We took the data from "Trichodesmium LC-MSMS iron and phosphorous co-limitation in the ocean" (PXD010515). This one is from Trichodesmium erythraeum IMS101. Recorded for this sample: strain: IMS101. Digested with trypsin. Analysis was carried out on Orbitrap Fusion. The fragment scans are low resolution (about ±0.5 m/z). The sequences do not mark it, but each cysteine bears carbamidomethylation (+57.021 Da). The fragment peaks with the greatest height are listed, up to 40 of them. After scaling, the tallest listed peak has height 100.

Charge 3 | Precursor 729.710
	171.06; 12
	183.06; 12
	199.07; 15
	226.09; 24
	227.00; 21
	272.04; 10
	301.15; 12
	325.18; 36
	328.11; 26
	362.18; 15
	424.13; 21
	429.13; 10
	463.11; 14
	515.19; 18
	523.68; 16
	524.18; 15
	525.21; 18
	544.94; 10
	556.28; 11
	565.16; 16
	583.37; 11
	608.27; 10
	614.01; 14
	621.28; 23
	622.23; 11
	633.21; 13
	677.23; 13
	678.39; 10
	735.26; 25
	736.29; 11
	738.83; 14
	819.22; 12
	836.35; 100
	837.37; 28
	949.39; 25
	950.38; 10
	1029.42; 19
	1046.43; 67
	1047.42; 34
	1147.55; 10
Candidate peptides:
1. STTPQVVTPETPITNGTTSQK (0.99)
Molecular formula: C92H155N25O36
Calculated mass: 2186.1067 Da
Explained intensity: 58%
From protein: Uncharacterized protein (Tery_3548, Q10YP0)
Protein's organism: Trichodesmium erythraeum
Neutral mass: 2186.108 Da
Order not fixed by the main ion series: S1-Q5, V6-E10, G16-T17, S19-K21
Ions assigned:
- b2-H2O, 171.06
- b3-H2O, 272.04
- y3, 362.18
- y4, 463.11
- b5, 515.19
- y10²⁺, 523.68
- y11-H2O²⁺, 565.16
- y6, 621.28
- y6 13C, 622.23
- y7, 735.26
- y7 13C, 736.29
- y8, 836.35
- y8 13C, 837.37
- y9, 949.39
- y9 13C, 950.38
- y10-NH3, 1029.42
- y10, 1046.43
- y10 13C, 1047.42
- y11, 1147.55